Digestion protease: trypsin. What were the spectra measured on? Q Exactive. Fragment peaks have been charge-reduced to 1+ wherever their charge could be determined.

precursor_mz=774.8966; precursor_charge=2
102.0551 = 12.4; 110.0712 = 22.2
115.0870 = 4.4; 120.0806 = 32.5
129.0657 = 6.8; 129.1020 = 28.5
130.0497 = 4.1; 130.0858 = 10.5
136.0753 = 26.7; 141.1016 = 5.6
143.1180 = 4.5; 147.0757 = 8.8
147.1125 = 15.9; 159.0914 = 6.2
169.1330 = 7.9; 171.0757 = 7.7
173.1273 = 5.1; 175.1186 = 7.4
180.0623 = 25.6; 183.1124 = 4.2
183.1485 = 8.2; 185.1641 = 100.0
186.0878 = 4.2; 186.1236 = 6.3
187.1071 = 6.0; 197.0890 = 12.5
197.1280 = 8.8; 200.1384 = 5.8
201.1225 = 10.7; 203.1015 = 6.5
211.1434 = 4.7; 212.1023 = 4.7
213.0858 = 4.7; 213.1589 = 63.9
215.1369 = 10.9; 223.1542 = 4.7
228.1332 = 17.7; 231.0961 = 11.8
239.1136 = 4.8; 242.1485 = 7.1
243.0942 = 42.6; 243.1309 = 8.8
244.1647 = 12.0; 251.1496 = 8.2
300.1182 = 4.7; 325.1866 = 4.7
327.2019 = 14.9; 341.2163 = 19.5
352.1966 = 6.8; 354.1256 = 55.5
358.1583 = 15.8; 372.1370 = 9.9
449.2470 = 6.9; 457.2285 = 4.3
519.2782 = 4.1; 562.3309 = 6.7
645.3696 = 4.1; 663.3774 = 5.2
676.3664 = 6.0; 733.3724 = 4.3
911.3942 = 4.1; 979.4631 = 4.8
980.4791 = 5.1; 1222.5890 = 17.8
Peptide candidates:
#1 IEDVLM[Oxidation]VVDGSDIK	0.90
Elemental formula: C66H113N15O25S; Precursor error: +2.2 ppm; Matched intensity: 15%; Cleavages seen: 7 of 13; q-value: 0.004; Observed mass: 1547.779 Da; Order taken from the database: I1-E2, M6-V7, V8-D9, G10-I13
Assigned peaks:
147.1125  y1
519.2782  y5
733.3724  y7
979.4631  y9
243.1309  b2
358.1583  b3
457.2285  b4
129.1020  y1-H2O
130.0858  y1-NH3
215.1369  a2
102.0551  imm(E)